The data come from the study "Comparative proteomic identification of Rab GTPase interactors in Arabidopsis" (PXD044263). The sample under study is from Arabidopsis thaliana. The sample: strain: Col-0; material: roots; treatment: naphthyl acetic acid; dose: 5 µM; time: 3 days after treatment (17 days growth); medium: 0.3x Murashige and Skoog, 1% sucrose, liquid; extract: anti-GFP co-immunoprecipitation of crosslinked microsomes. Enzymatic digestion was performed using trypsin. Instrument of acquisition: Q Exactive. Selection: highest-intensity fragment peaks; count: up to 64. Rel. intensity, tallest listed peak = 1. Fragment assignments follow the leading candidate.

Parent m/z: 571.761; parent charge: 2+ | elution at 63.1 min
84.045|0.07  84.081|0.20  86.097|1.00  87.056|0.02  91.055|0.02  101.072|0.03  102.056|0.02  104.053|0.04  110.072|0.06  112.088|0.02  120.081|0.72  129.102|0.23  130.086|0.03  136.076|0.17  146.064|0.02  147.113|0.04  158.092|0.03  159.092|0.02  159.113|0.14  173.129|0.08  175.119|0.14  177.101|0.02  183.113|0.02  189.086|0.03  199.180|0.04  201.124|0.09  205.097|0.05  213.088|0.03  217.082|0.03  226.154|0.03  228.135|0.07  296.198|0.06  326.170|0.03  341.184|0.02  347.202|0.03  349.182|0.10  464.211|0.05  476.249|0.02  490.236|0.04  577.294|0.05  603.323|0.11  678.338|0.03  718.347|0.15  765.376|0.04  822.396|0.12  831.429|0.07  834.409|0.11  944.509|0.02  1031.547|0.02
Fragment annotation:
  86.097 L/I immonium
  120.081 F immonium
  175.119 y1
  822.396 y8
  349.182 y3
  205.097 int(FG)
  464.211 y4
  577.294 y5
  104.053 M immonium
  765.376 y7
  189.086 int(ST)
  158.092 y1-NH3
  678.338 y6
  146.064 a1
  177.101 int(FG-CO)
  112.088 R-NH3 immonium
Match: (+42.01)-MFGSTLDSSR
Reliability: almost certain, 99%
Chemical formula: C47H75N13O18S; Monoisotopic mass: 1141.5074 Da; Matched intensity: 54%; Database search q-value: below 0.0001; Precursor neutral mass: 1141.507 Da; Order taken from the database: M1-F2